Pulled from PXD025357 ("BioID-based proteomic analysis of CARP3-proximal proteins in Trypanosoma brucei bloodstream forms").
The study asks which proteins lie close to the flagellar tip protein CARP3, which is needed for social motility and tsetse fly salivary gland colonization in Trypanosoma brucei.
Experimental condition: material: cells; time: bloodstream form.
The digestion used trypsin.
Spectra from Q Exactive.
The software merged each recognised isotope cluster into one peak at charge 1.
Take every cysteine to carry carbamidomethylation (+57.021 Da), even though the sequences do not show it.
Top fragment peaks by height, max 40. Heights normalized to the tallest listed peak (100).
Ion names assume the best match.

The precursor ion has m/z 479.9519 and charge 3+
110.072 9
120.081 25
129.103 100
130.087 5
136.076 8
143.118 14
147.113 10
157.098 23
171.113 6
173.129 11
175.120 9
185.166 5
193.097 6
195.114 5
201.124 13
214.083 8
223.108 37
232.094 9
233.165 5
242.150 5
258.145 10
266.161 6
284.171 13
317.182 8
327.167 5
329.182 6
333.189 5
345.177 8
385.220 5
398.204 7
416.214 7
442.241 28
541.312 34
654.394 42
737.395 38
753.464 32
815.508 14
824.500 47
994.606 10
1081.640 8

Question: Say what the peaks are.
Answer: 147.113: y1, 284.171: y2, 385.220: y3, 442.241: y4, 541.312: y5, 654.394: y6, 753.464: y7, 824.500: y8, 994.606: y10, 1081.640: y11, 157.098: b2, 130.087: y1-NH3, 266.161: y2-H2O, 129.103: a2, 143.118: internal GL-CO, 171.113: internal GL, 173.129: internal LS-CO, 201.124: internal LS, 214.083: internal SSG-H2O, 232.094: internal SSG, 242.150: internal GLA, 258.145: internal SGL, 329.182: internal SGLA, 345.177: internal LSSG, 110.072: imm(H)

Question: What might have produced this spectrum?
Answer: GVLSSGLAVLVGTHK
Certainty: very strong, 99%